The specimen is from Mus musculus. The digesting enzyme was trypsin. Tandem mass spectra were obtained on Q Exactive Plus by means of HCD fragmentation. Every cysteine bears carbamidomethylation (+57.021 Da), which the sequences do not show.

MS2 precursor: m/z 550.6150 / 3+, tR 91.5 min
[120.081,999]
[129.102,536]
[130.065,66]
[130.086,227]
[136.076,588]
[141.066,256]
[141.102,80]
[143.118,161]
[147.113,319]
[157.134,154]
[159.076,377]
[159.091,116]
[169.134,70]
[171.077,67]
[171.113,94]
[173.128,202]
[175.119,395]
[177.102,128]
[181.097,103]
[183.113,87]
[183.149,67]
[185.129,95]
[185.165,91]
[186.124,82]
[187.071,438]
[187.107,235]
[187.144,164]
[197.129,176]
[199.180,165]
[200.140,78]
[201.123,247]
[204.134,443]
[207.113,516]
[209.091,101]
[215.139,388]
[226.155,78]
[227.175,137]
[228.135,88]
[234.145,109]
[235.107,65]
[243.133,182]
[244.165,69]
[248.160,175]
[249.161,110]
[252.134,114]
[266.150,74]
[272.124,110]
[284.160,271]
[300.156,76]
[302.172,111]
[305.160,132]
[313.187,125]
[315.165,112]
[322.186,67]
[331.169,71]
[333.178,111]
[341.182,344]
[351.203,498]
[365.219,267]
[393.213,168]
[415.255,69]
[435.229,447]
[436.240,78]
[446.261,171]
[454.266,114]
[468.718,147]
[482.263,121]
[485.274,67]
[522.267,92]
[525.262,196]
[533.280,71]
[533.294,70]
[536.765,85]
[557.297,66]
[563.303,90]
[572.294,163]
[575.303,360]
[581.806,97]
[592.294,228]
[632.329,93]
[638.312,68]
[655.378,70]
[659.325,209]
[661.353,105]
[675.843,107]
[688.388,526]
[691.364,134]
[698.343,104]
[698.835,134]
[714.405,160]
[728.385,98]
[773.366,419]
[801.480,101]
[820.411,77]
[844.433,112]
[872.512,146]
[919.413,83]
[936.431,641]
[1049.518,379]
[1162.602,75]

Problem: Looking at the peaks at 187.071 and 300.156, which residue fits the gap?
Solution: That is a gap of 113.085, so it matches leucine or isoleucine (L/I) (residue mass 113.084).

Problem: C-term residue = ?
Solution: R (arginine).

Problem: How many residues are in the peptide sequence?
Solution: 14 amino acid residues.

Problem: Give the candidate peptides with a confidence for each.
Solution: GELSTLLYNSHPYR
Reliability: 99%
Could also be: -

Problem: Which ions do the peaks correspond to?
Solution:
175.12 y1
435.23 y3
572.29 y4
659.33 y5
773.37 y6
936.43 y7
468.72 y7^2
1049.52 y8
525.26 y8^2
1162.60 y9
581.81 y9^2
632.33 y10^2
675.84 y11^2
187.07 b2
300.16 b3
714.41 b7
919.41 y7-17
159.08 a2
284.16 internal LST-18
302.17 internal LST
415.26 internal LSTL
136.08 Imm-Y
Likely interfering peptide: EPALLELEGK/2 at m/z 549.81, with y1 147.11, y2 204.13, y3 333.18, y4 446.26, y5 575.30, y6 688.39, y8 872.51